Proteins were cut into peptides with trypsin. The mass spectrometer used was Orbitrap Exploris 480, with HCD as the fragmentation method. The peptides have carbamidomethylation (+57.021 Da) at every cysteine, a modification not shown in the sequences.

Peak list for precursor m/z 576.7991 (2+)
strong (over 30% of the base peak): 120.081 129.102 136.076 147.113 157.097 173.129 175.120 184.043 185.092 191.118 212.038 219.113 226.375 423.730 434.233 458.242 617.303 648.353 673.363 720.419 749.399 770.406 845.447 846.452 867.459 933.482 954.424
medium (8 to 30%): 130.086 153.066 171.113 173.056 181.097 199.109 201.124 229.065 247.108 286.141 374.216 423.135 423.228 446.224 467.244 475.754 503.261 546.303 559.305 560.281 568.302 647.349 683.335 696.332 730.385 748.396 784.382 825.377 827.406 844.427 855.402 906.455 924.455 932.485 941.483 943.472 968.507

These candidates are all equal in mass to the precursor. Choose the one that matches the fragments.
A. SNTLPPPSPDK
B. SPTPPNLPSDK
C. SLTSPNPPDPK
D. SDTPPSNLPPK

Choice B (SPTPPNLPSDK).

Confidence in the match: very strong
Marked peaks: 867.459 y8+ | 434.233 y8++ | 185.092 b2+ | 770.406 y7+ | 157.097 a2+ | 147.113 y1+ | 129.102 y1-H2O+ | 446.224 y4+ | 286.141 b3+ | 968.507 y9+ | 130.086 y1-NH3+ | 559.305 y5+ | 475.754 y9-H2O++
Probable second peptide in the scan: AFSPTTVNTGR (2+, m/z 575.80): 175.120 y1+ | 219.113 b2+ | 546.303 y5+ | 647.349 y6+ | 748.396 y7+ | 845.447 y8+ | 932.485 y9+